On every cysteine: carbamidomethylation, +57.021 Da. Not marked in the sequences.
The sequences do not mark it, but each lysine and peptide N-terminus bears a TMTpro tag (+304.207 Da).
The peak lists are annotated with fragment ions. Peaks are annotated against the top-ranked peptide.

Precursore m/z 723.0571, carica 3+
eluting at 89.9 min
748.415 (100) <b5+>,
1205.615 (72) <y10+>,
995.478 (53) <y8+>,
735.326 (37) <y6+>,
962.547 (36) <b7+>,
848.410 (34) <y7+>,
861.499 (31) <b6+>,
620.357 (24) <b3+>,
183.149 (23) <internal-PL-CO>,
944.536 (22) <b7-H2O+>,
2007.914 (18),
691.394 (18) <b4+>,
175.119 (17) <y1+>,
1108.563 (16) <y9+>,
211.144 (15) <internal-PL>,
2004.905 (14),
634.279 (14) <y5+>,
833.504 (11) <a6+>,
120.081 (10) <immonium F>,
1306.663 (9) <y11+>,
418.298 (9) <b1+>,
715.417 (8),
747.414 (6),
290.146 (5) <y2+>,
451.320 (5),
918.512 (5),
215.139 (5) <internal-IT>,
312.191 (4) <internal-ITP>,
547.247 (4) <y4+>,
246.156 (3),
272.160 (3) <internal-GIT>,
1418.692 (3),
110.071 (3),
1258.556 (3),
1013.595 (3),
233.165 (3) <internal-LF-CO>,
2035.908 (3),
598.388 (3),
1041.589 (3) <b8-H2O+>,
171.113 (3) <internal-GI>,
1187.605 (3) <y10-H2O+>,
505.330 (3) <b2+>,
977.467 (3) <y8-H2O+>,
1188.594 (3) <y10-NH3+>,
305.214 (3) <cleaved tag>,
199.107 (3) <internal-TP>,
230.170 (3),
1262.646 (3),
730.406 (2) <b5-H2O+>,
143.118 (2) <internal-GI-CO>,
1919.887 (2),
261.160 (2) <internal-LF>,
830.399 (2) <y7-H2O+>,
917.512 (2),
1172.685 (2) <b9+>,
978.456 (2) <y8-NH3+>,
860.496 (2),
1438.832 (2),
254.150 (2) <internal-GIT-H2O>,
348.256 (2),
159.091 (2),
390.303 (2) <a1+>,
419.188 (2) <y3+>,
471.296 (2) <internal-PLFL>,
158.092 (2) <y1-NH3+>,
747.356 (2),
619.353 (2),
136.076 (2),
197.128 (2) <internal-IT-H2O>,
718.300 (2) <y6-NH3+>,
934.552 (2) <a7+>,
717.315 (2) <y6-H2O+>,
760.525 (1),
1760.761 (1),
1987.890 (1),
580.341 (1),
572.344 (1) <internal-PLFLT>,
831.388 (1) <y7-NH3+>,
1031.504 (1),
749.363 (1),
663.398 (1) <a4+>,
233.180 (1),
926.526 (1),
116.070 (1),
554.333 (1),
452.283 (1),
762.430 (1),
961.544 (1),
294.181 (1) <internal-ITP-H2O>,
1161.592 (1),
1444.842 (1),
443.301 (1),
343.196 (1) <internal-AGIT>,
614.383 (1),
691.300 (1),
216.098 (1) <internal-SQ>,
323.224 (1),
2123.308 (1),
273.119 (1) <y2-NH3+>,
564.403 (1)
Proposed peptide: LSDAGITPLFLTSQEDR
ID confidence: 99%
Calculated mass: 2166.1493 Da
Matched intensity: 83%
Bonds covered: 16 of 16
Neutral mass: 2166.149 Da

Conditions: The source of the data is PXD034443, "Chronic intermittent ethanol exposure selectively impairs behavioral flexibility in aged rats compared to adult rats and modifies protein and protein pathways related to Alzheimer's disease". The biological material was derived from Rattus norvegicus. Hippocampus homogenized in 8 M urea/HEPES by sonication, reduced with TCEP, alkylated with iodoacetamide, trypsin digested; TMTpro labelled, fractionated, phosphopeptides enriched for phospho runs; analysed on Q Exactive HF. Sample conditions: material: hippocampus; time: aged (70 weeks old at start); tmt mix: ethanol gavage and water gavage rats; fraction: 17. The peptides come from proteins digested with trypsin. The measurements were made on Q Exactive HF.